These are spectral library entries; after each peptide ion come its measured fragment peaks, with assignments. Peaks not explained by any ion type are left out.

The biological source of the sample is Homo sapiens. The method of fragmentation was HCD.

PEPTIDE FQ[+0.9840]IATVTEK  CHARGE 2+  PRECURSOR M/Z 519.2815
* m/z=72.082, height=34, id=V immonium
* m/z=74.061, height=7, id=T immonium
* m/z=84.045, height=11, id=E-H2O immonium
* m/z=84.081, height=15, id=K-NH3 immonium
* m/z=86.097, height=88, id=L/I immonium
* m/z=102.055, height=11, id=E immonium
* m/z=120.081, height=100, id=F immonium
* m/z=129.102, height=25, id=y1-H2O
* m/z=130.087, height=7, id=y1-NH3
* m/z=147.113, height=14, id=y1
* m/z=173.129, height=6, id=TV-CO internal
* m/z=201.123, height=7, id=TV internal
* m/z=249.124, height=79, id=a2
* m/z=277.118, height=78, id=b2
* m/z=377.203, height=15, id=y3
* m/z=390.203, height=6, id=b3
* m/z=476.273, height=6, id=y4
* m/z=577.320, height=18, id=y5
* m/z=648.357, height=48, id=y6
* m/z=761.441, height=77, id=y7
* m/z=890.483, height=15, id=y8
Certainty: 99%

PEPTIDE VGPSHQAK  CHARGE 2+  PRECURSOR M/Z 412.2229
* m/z=110.071, height=66, id=H immonium
* m/z=127.087, height=23, id=GP-CO internal
* m/z=129.102, height=100, id=a2
* m/z=130.086, height=24, id=y1-NH3
* m/z=147.113, height=31, id=y1
* m/z=155.080, height=12, id=GP internal
* m/z=157.097, height=31, id=b2
* m/z=185.092, height=8, id=PS internal
* m/z=201.123, height=8, id=y2-NH3
* m/z=266.123, height=9, id=HQ internal
* m/z=334.179, height=68, id=y6(2+)
* m/z=353.685, height=9, id=y7-H2O(2+)
* m/z=362.689, height=73, id=y7(2+)
* m/z=483.266, height=25, id=y4
* m/z=570.298, height=57, id=y5
* m/z=667.348, height=25, id=y6
* m/z=706.358, height=8, id=y7-H2O
* m/z=724.369, height=48, id=y7
Certainty: 99%